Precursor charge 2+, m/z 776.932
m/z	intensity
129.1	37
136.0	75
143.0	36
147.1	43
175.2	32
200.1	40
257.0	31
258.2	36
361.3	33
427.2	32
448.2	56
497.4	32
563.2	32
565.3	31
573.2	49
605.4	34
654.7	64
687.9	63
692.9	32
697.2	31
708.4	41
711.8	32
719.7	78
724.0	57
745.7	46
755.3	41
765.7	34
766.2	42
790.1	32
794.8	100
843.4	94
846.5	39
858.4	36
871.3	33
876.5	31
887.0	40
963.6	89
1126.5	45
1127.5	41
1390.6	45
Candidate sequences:
* VAQQYSLTTLSTIK [almost certain]
PTMs: none; Formula: C69H117N17O23; Explained intensity: 29%; Bonds covered: 6 of 13; Taxon: Trichodesmium erythraeum; Precursor neutral mass: 1551.849 Da
Ions assigned: y1-H2O at 129.1, immonium Y at 136.0, a2 at 143.0, y1 at 147.1, y3 at 361.3, b4 at 427.2, y4 at 448.2, b5-NH3 at 573.2, y8 at 876.5, y9 at 963.6, y10 at 1126.5

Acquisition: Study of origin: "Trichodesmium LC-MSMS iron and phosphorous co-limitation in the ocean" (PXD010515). Origin (species): Trichodesmium erythraeum IMS101. Recorded for this sample: strain: IMS101. The digesting enzyme was trypsin. The instrument in this experiment was Orbitrap Fusion. Fragment masses are of low resolution, good to about 0.5 m/z.